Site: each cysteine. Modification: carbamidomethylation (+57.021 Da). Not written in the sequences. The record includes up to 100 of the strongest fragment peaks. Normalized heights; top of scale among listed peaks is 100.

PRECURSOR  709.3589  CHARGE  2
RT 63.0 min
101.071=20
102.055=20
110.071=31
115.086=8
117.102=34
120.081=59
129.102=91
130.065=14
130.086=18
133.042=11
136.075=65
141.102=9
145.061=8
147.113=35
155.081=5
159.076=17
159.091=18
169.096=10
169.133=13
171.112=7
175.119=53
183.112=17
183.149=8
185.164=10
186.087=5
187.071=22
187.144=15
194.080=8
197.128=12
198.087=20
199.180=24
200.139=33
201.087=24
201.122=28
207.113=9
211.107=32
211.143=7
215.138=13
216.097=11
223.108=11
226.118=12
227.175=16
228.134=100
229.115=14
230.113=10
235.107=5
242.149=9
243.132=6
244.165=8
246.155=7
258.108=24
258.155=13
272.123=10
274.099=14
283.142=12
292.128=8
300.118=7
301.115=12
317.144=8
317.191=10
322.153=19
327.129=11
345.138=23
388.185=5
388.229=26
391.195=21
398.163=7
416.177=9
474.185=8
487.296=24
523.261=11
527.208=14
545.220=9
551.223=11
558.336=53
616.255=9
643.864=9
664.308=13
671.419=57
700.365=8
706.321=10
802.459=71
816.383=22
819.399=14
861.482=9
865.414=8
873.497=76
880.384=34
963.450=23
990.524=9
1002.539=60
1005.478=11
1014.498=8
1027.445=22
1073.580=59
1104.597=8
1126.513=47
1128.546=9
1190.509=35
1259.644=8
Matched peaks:
175.119: y1 +R
246.155: y2 +A
317.191: y3 +A
388.229: y4 +A
487.296: y5 +V
558.336: y6 +A
671.419: y7 +L
802.459: y8 +M
873.497: y9 +A
1002.539: y10 +E
1073.580: y11 +A
1259.644: y13 +GE
159.076: b2 +AS
216.097: b3 +G
345.138: b4 +E
416.177: b5 +A
545.220: b6 +E
616.255: b7 +A
198.087: b3-H2O
327.129: b4-H2O
398.163: b5-H2O
527.208: b6-H2O
317.144: a4
388.185: a5
242.149: internal AVA
258.108: internal GEA
272.123: internal AEA
102.055: Imm-E
Best hit: ASGEAEAMLAVAAAR
Est. probability: 0.99
Chemical formula: C58H100N18O21S; Backbone bonds with an ion: 13 of 14; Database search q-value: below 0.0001; Organism: Nasonia vitripennis; Order not shown by the fragments: A1-S2
Apparently also in the isolation window: VQYFSELNDM[Oxidation]R, 2+, precursor 709.32. Ions: b2 228.134, y2 322.153, b3 391.195, y4 551.223, y5 664.308, y7 880.384, y8 1027.445, y9 1190.509

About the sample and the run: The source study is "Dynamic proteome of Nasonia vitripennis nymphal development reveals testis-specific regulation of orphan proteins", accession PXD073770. The origin of the sample is Nasonia vitripennis. The peptides come from proteins digested with trypsin. The spectra were recorded on Q Exactive HF.